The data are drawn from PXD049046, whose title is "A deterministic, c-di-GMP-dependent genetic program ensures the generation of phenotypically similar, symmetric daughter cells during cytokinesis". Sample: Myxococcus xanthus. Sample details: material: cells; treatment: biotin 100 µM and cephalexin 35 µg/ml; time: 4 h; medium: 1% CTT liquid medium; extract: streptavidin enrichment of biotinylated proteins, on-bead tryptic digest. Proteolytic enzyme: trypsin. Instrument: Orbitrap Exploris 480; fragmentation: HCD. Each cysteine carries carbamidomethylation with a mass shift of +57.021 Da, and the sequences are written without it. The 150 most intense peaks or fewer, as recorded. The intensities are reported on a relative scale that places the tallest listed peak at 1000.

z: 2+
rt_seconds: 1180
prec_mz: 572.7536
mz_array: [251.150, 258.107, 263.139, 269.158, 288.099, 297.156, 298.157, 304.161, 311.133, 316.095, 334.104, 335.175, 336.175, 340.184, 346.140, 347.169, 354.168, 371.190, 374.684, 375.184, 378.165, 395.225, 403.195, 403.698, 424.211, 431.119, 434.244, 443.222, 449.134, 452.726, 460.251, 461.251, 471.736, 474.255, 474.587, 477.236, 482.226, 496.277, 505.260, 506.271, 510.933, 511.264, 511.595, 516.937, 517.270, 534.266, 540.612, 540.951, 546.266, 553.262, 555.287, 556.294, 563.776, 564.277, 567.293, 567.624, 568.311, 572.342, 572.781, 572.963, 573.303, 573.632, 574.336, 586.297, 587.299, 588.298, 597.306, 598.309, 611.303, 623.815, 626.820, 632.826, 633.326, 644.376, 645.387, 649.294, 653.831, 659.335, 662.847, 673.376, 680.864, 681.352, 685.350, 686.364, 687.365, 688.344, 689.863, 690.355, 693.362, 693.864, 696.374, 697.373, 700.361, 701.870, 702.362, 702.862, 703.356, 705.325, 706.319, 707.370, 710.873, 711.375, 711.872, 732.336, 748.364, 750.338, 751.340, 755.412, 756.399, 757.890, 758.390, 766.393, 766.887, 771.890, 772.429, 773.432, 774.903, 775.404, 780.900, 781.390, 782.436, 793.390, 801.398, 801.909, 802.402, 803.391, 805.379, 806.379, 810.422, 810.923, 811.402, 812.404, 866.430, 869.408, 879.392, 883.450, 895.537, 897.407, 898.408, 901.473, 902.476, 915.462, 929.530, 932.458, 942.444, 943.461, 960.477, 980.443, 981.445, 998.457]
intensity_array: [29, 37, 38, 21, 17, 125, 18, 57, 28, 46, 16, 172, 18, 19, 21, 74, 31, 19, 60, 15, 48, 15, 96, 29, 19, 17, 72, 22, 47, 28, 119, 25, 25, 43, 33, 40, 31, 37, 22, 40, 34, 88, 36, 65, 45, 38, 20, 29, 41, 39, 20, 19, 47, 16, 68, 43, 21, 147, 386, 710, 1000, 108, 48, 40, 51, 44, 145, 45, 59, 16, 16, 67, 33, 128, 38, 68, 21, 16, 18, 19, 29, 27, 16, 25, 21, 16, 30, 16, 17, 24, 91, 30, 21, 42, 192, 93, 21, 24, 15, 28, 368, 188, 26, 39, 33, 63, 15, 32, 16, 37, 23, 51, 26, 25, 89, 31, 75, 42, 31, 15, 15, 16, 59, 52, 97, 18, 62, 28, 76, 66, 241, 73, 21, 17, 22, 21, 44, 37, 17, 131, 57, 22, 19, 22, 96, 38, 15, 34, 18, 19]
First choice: DSMDVYVMGK, probability 99%
Formula: C48H77N11O17S2
Calculated mass: 1143.4940 Da
Bond coverage: 6 of 9
Peaks accounted for: 316.095 b3-18 | 334.104 b3 | 335.175 y3 | 336.175 y3 iso1 | 431.119 b4-18 | 434.244 y4 | 449.134 b4 | 597.306 y5 | 598.309 y5 iso1 | 696.374 y6 | 697.373 y6 iso1 | 793.390 y7-18 | 811.402 y7 | 812.404 y7 iso1 | 942.444 y8